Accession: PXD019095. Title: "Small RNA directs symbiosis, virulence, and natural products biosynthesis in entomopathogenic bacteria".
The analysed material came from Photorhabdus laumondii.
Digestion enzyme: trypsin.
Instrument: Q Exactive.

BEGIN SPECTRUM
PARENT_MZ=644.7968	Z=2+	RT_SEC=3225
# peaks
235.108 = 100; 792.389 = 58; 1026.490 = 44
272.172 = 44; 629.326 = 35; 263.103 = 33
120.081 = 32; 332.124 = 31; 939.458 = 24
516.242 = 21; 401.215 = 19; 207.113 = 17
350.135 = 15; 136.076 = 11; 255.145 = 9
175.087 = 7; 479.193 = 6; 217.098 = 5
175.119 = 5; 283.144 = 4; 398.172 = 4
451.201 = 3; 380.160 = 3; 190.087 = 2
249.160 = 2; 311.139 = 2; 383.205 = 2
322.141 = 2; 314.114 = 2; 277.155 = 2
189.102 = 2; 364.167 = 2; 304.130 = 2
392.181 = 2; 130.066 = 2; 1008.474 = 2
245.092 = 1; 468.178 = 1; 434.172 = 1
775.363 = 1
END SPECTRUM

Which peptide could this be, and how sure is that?
DFSFYLDEPR
Match probability: 99%

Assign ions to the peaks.
- 120.08: immonium F
- 136.08: immonium Y
- 175.12: y1
- 235.11: a2
- 245.09: b2-H2O
- 249.16: int. YL-CO
- 255.15: y2-NH3
- 263.10: b2
- 272.17: y2
- 277.16: int. YL
- 283.14: int. FY-CO
- 311.14: int. FY
- 322.14: a3
- 332.12: b3-H2O
- 350.14: b3
- 380.16: int. SFY-H2O
- 383.21: y3-H2O
- 392.18: int. YLD
- 398.17: int. SFY
- 401.22: y3
- 479.19: b4-H2O
- 516.24: y4
- 629.33: y5
- 775.36: y6-NH3
- 792.39: y6
- 939.46: y7
- 1008.47: y8-H2O
- 1026.49: y8

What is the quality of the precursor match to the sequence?
Taking 644.7959 as the calculated m/z, the error equals +1.5 ppm.